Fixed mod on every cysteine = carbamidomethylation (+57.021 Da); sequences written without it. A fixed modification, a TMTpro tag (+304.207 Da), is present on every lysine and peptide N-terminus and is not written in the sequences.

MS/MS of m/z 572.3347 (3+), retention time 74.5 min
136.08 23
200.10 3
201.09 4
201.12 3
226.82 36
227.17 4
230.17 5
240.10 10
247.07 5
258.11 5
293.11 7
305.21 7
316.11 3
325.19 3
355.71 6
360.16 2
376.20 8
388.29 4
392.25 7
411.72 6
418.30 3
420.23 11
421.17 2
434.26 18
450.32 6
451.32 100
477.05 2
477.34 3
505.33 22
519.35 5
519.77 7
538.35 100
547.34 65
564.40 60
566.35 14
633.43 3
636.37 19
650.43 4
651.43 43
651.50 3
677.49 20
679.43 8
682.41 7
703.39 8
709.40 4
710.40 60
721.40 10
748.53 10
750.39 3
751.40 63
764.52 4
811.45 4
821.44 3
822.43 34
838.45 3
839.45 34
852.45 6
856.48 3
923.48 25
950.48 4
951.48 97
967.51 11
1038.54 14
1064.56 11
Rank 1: SLMDAEIISK
P(correct): 0.99
Other contenders: none
Chemical formula: C63[13C]14H133N13[15N]4O23S
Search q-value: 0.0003
Measured neutral mass: 1713.982 Da
Order not fixed by the main ion series: none
Marked peaks:
internal AE 201.09
internal IS 201.12
internal II 227.17
internal MD 247.07
tag ion 305.21
internal DAE 316.11
internal LMD 360.16
b1+ 392.25
y1+ 451.32
a2+ 477.34
b2+ 505.33
y2+ 538.35
y3-H2O+ 633.43
b3+ 636.37
y3+ 651.43
b4+ 751.40
y4+ 764.52
b5+ 822.43
a6+ 923.48
b6+ 951.48
b7+ 1064.56

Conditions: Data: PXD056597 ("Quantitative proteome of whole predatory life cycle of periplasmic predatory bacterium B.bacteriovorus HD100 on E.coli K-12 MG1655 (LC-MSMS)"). The sample material stems from Bdellovibrio bacteriovorus HD100. The proteins were cleaved with trypsin. The data come from Orbitrap Fusion Lumos.